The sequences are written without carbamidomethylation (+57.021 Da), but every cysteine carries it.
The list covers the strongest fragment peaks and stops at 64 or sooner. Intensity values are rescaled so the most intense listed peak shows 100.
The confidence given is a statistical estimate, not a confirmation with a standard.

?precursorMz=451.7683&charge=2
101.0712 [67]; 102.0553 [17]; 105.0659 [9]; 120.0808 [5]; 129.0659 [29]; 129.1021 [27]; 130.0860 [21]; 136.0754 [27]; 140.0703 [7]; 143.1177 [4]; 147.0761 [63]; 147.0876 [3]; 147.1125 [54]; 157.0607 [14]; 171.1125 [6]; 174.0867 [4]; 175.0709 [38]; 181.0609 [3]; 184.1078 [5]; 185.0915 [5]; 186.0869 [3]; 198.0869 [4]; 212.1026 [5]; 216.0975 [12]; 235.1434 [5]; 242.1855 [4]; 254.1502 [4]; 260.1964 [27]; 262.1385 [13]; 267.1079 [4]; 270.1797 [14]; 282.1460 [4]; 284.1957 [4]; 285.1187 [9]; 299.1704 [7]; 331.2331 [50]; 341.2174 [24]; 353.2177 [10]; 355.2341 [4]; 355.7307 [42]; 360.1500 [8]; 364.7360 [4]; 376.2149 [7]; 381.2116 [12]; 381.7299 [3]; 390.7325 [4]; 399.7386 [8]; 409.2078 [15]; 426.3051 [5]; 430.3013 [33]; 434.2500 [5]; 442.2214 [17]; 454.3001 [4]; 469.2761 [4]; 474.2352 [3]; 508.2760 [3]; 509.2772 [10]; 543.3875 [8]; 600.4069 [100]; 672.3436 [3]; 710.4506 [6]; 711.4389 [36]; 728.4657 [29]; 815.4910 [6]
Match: SSQGIVALK
Confidence: very strong
Competing matches: none found
Modified residues: none; Calculated mass: 901.5233 Da; Precursor mass error: -1.4 ppm; Intensity explained: 69%; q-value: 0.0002; Precursor neutral mass: 901.522 Da
Peak identities: 101.0712 imm(Q); 129.1021 y1-H2O; 130.0860 y1-NH3; 143.1177 internal GI-CO; 147.0761 a2; 147.1125 y1; 157.0607 b2-H2O; 171.1125 internal GI; 175.0709 b2; 186.0869 internal QG; 198.0869 internal SQ-H2O; 216.0975 internal SQ; 242.1855 y2-H2O; 260.1964 y2; 270.1797 internal GIV; 284.1957 internal IVA; 285.1187 b3-H2O; 299.1704 internal QGI; 331.2331 y3; 341.2174 internal GIVA; 360.1500 b4; 364.7360 y7++; 399.7386 y8-NH3++; 430.3013 y4; 543.3875 y5; 600.4069 y6; 711.4389 y7-NH3; 728.4657 y7; 815.4910 y8

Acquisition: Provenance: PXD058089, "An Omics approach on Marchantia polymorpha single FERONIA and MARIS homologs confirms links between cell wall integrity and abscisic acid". The sample comes from Marchantia polymorpha. Sample details: run type: fraction series; material: thallus with rhizoids; pooled conditions: Tak-1, Tak-2, Mpfer-1, Mpmri-1; extract: strong cation exchange fractionation; fraction: SCX fraction 5. The protease here was trypsin. Fragmentation by HCD; spectra measured on Q Exactive Plus.